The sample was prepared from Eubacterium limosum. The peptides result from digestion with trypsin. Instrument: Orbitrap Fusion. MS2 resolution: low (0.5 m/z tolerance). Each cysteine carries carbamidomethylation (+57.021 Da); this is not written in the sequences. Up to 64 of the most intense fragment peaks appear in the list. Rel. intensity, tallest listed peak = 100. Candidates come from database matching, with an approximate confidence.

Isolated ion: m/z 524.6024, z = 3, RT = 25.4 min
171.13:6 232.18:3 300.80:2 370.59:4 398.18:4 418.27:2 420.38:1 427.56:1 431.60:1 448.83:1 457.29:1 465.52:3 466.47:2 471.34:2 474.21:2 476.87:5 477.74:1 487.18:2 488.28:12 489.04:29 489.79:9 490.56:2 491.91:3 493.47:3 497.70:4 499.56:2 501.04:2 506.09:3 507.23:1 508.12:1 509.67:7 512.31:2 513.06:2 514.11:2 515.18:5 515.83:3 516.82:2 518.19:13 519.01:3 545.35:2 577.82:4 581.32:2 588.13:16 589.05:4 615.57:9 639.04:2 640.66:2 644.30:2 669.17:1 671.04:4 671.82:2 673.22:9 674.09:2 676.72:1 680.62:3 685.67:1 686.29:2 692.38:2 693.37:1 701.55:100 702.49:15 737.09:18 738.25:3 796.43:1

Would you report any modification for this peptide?
No reportable modification.

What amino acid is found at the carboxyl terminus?
Arginine, symbol R.

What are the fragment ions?
  232.18 y2
  644.30 y12++
  673.22 y13++
  701.55 y14++
  737.09 y15++
  171.13 b2
  398.18 b5
  545.35 b6
  577.82 b12++
  588.13 y6 or y11++

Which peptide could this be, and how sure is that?
VAGGLFNTHSAVADGR [very strong, 99%]

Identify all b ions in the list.
b2, b5, b6 and b12.

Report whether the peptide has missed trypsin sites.
None.